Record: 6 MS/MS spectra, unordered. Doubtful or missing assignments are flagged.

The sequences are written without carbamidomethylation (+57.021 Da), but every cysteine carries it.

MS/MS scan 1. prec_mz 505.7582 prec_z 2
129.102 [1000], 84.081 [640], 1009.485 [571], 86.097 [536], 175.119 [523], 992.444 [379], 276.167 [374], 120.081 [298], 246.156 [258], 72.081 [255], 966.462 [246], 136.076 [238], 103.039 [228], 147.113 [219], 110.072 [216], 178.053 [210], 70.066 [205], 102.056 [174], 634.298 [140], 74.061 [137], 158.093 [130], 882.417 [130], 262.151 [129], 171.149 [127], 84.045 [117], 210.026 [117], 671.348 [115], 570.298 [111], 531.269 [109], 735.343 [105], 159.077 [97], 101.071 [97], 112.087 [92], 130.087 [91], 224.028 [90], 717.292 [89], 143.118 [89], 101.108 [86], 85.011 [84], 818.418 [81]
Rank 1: KFTPSM(+15.99)QR
P(correct): 45%
Other candidates: KFTP(+15.99)SMQR (prob. 25%)
The peaks do not settle the modification site.
Explained peaks, taking the likeliest candidate: immonium P = 70.066 | immonium T = 74.061 | immonium Q-NH3 = 84.045 | immonium K-NH3 = 84.081 | immonium Q = 101.071 | a(1) = 101.108 | immonium R-NH3 = 112.087 | immonium F = 120.081 | y(1)-NH3 = 158.093 | y(1) = 175.119 | b(2) = 276.167 | y(5)-CH4SO = 570.298 | y(5) = 634.298 | y(6)-CH4SO = 671.348 | y(6) = 735.343 | y(7)-CH4SO = 818.418 | y(7) = 882.417

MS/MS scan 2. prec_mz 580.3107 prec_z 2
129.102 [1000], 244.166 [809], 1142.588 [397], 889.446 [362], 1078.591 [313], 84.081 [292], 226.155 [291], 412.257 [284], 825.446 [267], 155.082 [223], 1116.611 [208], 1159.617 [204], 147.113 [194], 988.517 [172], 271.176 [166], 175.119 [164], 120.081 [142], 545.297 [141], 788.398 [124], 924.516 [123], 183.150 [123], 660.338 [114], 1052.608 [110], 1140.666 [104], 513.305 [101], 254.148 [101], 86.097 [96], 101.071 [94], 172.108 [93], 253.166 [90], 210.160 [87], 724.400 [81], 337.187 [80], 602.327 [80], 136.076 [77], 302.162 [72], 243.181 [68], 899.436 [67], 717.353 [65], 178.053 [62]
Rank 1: (+43.01)-KVTQM(+15.99)TPAPK
P(correct): 90%
Mass error: +0.1 ppm
Protein match: Large ribosomal subunit protein eL36B (RPL36B, O14455)
Organism: Saccharomyces cerevisiae
Explained peaks: immonium K-NH3 = 84.081 | immonium Q = 101.071 | y(1)-H2O = 129.102 | y(1) = 147.113 | b(1) = 172.108 | y(2)-H2O = 226.155 | a(2) = 243.181 | y(2) = 244.166 | b(2)-H2O = 253.166 | b(2)-NH3 = 254.148 | b(2) = 271.176 | y(4) = 412.257 | y(5) = 513.305 | y(6) = 660.338 | y(7)-CH4SO = 724.400 | y(7) = 788.398 | y(8)-CH4SO = 825.446 | y(8) = 889.446 | b(8)-NH3 = 899.436 | y(9)-CH4SO = 924.516 | y(9) = 988.517 | parent = 1159.617

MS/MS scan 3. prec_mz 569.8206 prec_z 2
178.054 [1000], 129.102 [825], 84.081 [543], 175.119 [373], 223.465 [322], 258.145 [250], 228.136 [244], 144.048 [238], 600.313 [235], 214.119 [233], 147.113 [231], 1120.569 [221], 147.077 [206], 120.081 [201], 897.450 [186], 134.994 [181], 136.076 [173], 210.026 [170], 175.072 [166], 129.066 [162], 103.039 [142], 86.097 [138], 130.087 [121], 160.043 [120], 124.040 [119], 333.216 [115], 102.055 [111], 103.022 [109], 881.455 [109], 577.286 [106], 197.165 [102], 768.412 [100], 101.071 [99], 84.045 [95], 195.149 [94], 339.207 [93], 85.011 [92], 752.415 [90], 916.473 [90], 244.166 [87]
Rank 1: KLEIQQH(+15.99)AR
P(correct): 35%
Explained peaks: immonium E-H2O = 84.045 | immonium K-NH3 = 84.081 | immonium L/I = 86.097 | immonium Q = 101.071 | immonium E = 102.055 | y(1) = 175.119 | y(6) = 768.412 | y(7) = 897.450

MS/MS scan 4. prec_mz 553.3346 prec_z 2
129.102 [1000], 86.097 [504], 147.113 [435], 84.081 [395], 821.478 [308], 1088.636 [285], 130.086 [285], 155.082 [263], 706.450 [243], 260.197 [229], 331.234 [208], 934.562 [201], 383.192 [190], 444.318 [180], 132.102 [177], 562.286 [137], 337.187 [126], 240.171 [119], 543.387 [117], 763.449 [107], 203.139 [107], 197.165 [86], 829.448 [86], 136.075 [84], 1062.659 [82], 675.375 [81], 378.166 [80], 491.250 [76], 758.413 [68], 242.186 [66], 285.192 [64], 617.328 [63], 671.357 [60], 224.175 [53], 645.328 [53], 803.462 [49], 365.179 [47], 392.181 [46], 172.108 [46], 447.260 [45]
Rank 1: (+43.01)-KLDYVLALK
P(correct): 90%
Mass error: +0.3 ppm
Explained peaks: immonium K-NH3 = 84.081 | immonium L/I = 86.097 | y(1)-H2O = 129.102 | y(1)-NH3 = 130.086 | immonium Y = 136.075 | y(1) = 147.113 | b(1) = 172.108 | y(2)-H2O = 242.186 | y(2) = 260.197 | b(2) = 285.192 | y(3) = 331.234 | int DYV = 378.166 | b(3)-NH3 = 383.192 | int LDY = 392.181 | y(4) = 444.318 | int YVLA = 447.260 | int LDYV = 491.250 | y(5) = 543.387 | b(5)-NH3 = 645.328 | y(6) = 706.450 | b(6)-NH3 = 758.413 | y(7)-H2O = 803.462 | y(7) = 821.478 | b(7)-NH3 = 829.448 | y(8) = 934.562

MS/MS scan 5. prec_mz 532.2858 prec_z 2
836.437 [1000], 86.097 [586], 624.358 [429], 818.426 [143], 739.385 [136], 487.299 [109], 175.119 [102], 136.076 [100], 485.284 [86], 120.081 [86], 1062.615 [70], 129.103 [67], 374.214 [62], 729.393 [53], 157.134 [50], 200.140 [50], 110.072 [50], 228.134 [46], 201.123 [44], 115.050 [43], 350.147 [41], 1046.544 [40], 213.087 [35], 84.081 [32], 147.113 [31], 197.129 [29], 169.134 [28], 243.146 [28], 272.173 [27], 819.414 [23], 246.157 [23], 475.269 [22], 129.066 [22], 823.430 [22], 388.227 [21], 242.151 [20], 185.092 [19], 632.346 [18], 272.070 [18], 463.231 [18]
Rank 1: (+43.01)-AIPDHLQAR
P(correct): 85%
Mass error: +0.0 ppm
Protein match: Bifunctional purine biosynthetic protein ADE5,7 (ADE57, P07244)
Organism: Saccharomyces cerevisiae
Explained peaks: immonium L/I = 86.097 | immonium H = 110.072 | b(1) = 115.050 | y(1) = 175.119 | int PD-CO = 185.092 | a(2) = 200.140 | int PD = 213.087 | b(2) = 228.134 | int LQ = 242.151 | y(2) = 246.157 | int PDH = 350.147 | y(3) = 374.214 | int IPDH = 463.231 | y(8)^2 = 475.269 | y(4) = 487.299 | y(5) = 624.358 | y(6) = 739.385 | y(7)-NH3 = 819.414 | y(7) = 836.437

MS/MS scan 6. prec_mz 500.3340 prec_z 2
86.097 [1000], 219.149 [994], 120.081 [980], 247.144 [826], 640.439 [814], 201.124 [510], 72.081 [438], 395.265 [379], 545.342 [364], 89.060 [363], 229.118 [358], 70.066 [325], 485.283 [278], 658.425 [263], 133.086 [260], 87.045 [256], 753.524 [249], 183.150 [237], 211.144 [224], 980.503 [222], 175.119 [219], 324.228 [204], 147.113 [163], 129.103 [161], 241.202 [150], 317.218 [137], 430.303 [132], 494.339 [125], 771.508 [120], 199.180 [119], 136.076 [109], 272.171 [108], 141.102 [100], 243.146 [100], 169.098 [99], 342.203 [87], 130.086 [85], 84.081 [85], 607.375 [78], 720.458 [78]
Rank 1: VFLPILAVK
P(correct): 99%
Mass error: +0.6 ppm
Protein match: Ribosome biogenesis protein NSA2 (NSA2, P40078)
Organism: Saccharomyces cerevisiae
Explained peaks: immonium P = 70.066 | immonium V = 72.081 | immonium K-NH3 = 84.081 | immonium L/I = 86.097 | immonium F = 120.081 | y(1)-H2O = 129.103 | y(1)-NH3 = 130.086 | y(1) = 147.113 | int LP-CO = 183.150 | int LP = 211.144 | a(2) = 219.149 | b(2) = 247.144 | y(3) = 317.218 | int LPI = 324.228 | int PILA = 395.265 | y(4) = 430.303 | y(6) = 640.439 | y(7) = 753.524

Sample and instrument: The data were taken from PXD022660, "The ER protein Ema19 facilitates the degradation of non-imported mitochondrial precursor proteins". The study covers Chlamydomonas reinhardtii and Saccharomyces cerevisiae. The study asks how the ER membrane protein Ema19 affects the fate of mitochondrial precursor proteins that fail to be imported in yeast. Proteins were subjected to digestion with trypsin. Instrument: Q Exactive HF. Charge deconvolution was applied to those fragments whose charge was readable.